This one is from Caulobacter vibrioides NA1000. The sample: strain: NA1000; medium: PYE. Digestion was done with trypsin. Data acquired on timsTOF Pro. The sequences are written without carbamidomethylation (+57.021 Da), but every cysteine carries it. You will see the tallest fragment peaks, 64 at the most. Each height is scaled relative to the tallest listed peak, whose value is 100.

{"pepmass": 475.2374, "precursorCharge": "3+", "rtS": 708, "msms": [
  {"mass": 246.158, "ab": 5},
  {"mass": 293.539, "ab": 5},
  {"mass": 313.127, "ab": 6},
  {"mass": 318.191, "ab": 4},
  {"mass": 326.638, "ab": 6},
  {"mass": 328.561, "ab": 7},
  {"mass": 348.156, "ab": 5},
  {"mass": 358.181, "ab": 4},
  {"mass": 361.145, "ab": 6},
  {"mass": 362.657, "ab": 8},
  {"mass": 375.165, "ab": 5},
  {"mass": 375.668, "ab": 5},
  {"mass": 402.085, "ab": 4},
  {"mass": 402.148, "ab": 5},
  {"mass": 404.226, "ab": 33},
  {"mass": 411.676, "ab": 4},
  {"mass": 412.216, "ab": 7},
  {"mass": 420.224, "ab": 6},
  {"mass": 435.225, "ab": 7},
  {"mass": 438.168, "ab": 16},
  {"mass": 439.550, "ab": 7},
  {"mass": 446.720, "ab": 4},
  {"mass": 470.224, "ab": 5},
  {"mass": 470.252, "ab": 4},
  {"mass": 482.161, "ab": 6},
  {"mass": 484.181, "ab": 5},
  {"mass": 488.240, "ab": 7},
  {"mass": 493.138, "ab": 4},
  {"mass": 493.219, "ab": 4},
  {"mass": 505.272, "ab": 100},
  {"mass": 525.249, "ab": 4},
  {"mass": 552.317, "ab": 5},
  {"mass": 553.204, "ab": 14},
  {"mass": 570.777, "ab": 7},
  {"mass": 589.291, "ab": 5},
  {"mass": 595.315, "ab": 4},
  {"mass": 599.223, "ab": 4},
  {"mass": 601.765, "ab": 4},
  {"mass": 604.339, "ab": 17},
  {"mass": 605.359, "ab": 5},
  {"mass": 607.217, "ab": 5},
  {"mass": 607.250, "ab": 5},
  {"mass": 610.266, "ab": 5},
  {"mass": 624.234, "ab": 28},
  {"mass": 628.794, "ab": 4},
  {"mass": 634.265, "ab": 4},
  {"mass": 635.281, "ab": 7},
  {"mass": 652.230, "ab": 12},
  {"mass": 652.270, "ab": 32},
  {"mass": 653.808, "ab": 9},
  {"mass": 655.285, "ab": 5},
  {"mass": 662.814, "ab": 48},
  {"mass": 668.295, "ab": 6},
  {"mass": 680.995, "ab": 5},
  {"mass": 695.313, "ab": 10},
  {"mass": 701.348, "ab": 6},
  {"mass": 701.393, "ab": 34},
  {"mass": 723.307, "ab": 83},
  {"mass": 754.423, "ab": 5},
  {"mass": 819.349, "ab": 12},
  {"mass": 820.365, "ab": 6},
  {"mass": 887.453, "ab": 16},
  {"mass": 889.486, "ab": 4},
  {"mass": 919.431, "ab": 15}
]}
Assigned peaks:
| m/z | ion |
|---|---|
| 505.272 | y5+ |
| 723.307 | b7+ |
| 662.814 | y13++ |
| 701.393 | y7+ |
| 404.226 | y4+ |
| 652.270 | b6+ |
| 604.339 | y6+ |
| 887.453 | y9+ |
| 919.431 | b9+ |
| 695.313 | a7+ |
| 653.808 | y13-H2O++ |
| 435.225 | y9-H2O++ |
| 488.240 | y5-NH3+ |
| 820.365 | b8+ |
| 326.638 | b6++ |
| 482.161 | int NDHD |
| 246.158 | y2+ |
| 754.423 | y8-H2O+ |
| 634.265 | b6-H2O+ |
ID: VANDHDAPVTSAAR (confidence 0.99)
Formula: C58H94N20O22 | Precursor mass error: +3.7 ppm | Bonds covered: 8 of 13 | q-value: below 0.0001